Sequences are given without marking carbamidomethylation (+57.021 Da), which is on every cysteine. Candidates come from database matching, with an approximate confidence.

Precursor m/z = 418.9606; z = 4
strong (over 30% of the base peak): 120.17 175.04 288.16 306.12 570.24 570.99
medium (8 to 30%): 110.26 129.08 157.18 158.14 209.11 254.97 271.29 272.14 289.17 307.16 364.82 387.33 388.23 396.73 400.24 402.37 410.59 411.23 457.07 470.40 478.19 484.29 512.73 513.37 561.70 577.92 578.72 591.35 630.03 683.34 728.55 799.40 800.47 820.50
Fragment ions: [(175.04, "y1"), (288.16, "y2"), (387.33, "y3"), (272.14, "b2"), (400.24, "b3"), (683.34, "b6"), (820.50, "b7"), (410.59, "b7++"), (484.29, "b8++"), (512.73, "b9++"), (570.24, "b10++"), (120.17, "F immonium")]
Peptide call: DRQPGEHFGDFVIR (prob. 0.99)
Modifications: none
Calculated monoisotopic mass: 1671.8118 Da
Explained intensity: 48%
Observed mass: 1671.813 Da
Order not fixed by the main ion series: D1-R2, P4-E6

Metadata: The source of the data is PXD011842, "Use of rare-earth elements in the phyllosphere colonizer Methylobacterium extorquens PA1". The origin of the sample is Methylorubrum extorquens PA1. Sample conditions: strain: PA1; material: bacterial cells. The protease here was trypsin. Mass spectrometer: Orbitrap Fusion. Fragmentation method: HCD. Fragment m/z values are accurate only to about 0.5.